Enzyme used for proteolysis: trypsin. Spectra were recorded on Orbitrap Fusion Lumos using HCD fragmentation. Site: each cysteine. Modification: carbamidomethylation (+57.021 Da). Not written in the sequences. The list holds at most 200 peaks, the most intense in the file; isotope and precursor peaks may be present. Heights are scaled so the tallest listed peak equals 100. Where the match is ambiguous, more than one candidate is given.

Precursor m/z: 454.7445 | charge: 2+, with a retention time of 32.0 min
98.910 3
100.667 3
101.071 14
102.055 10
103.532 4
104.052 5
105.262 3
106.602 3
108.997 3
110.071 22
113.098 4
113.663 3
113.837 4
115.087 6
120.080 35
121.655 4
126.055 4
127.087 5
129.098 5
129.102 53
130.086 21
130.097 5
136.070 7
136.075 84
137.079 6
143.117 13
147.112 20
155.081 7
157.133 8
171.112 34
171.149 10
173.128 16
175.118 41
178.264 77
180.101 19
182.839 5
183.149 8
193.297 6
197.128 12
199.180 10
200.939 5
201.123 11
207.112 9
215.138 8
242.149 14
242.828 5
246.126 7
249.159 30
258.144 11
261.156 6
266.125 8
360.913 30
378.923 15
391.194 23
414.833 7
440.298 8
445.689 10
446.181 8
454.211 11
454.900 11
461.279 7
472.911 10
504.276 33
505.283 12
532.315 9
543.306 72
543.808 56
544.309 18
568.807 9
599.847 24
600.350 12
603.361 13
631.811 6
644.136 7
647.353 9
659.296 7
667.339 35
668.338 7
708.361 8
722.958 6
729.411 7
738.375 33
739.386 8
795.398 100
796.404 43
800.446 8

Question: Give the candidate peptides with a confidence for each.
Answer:
  IGAYLSER (confidence 0.99)

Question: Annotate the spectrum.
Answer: 795.398 y7; 136.075 immonium Y; 796.404 y7 13C; 175.118 y1; 667.339 y5; 171.112 b2; 504.276 y4; 738.375 y6; 391.194 y3; 242.149 b3; 143.117 a2; 505.283 y4 13C; 102.055 immonium E; 668.338 y5 13C; 137.079 immonium Y 13C

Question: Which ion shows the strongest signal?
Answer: m/z 795.398 is y7: the last 7 residues (GAYLSER), charge 1+.